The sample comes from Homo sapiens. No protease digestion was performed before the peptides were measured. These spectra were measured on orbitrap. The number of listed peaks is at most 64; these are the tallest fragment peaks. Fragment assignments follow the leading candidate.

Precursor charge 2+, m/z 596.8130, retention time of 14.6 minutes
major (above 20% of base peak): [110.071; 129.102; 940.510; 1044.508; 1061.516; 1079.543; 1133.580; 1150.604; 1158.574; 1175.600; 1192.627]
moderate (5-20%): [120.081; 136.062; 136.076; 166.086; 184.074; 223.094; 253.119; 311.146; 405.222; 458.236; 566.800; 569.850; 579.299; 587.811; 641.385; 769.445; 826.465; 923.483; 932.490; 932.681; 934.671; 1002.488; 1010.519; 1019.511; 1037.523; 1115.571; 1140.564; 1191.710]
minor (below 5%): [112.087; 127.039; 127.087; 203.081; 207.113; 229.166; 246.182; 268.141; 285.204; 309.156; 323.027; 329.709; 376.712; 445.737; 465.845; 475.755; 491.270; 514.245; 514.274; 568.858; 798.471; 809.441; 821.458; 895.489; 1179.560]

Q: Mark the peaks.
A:
ion	m/z
y1 +F	166.086
y2 +S	253.119
b2 +KR	285.204
b5 +KNN	641.385
b6 +Q	769.445
b7 +G	826.465
b8 +N	940.510
b9++ +S	514.274
b6-NH3++	376.712
b7-NH3	809.441
b7-NH3++	405.222
b8-NH3	923.483
b9-NH3	1010.519
a7	798.471
prec-H2O++	587.811
prec	1192.627
immonium R-NH3	112.087
immonium F	120.081

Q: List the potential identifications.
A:
1. KRKNNQGNSF (0.99)

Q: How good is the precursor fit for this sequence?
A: The calculated m/z comes out at 596.8127, for an error of +0.5 ppm.

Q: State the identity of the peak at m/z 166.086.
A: The peak at m/z 166.086 belongs to y1, i.e. the last residue (F), charge 1+.